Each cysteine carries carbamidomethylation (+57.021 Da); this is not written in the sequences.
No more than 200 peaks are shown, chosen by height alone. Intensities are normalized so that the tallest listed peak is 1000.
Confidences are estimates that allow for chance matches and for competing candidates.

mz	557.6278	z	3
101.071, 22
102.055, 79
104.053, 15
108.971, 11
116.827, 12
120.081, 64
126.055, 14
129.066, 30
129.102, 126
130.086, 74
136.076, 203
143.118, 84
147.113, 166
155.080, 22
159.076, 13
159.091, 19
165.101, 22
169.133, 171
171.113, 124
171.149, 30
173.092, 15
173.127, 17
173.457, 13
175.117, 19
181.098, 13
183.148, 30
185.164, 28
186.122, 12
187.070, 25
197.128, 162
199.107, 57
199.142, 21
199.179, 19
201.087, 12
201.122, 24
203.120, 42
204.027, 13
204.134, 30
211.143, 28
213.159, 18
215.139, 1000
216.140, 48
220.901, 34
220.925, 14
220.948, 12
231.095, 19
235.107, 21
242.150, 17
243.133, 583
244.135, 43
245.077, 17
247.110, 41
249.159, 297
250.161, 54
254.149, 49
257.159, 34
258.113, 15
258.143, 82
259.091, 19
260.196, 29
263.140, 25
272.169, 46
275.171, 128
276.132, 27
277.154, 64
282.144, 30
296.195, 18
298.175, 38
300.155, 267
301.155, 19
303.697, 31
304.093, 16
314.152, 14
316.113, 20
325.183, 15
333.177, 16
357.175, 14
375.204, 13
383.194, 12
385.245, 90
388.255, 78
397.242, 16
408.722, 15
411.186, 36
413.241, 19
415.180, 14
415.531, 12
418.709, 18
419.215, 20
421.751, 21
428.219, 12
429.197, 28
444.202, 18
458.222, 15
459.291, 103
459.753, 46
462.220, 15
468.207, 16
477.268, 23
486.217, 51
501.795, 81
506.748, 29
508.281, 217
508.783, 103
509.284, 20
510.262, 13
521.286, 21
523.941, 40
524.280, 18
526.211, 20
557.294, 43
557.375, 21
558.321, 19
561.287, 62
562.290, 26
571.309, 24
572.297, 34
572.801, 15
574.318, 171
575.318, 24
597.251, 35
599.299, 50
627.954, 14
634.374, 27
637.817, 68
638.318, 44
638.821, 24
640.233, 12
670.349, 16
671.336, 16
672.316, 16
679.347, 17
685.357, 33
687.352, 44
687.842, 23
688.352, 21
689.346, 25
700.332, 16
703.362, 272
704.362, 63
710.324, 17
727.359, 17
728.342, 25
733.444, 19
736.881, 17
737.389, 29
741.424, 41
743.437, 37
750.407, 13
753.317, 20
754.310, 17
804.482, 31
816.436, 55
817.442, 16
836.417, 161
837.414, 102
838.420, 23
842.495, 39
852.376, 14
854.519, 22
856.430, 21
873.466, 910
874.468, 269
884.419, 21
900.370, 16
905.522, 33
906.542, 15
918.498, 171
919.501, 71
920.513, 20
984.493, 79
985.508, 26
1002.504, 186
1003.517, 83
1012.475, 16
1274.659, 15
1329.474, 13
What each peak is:
y1+	147.11
y1-H2O+	129.10
a2+	171.11
immonium E	102.06
y1-NH3+	130.09
y11++	637.82
b2+	199.11
y11++ isotope	638.32
y12++	687.35
y14+++	523.94
y7+	842.50
b3+	298.18
y10++	572.30
y13++ isotope	737.39
y2+	260.20
y11++ 2nd isotope	638.82
y8-H2O++	477.27
y7++	421.75
y7-NH3++	413.24
y14+++ isotope	524.28
y13++	736.88
b4+	397.24
b7+	700.33
y10++ isotope	572.80
immonium M	104.05
b2-H2O+	181.10
What it could be:
* TPVVMGDEPDKEILK [90%]
Mods: none
Elemental formula: C73H123N17O25S
Calculated mass: 1669.8597 Da
Error: +1.1 ppm
Bonds covered: 9 of 14
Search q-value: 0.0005
Stretches of unproven order: G6-D7, P9-I13
Probable co-eluting peptide: LEGLEDALQK (2+), giving b2+ 243.13, y2+ 275.17, b3+ 300.16, y3+ 388.26, y4+ 459.29, y5+ 574.32, y6+ 703.36, b7+ 728.34, y8+ 873.47, y9+ 1002.50

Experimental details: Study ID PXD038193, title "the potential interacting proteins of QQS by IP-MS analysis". The sample analysed here came from Arabidopsis thaliana. The sample: material: anthers; time: flower stage 12-15; genotype: wild type; extract: anti-FLAG immunoprecipitation. Cleaved with trypsin. Note that the data were acquired on LTQ with HCD fragmentation.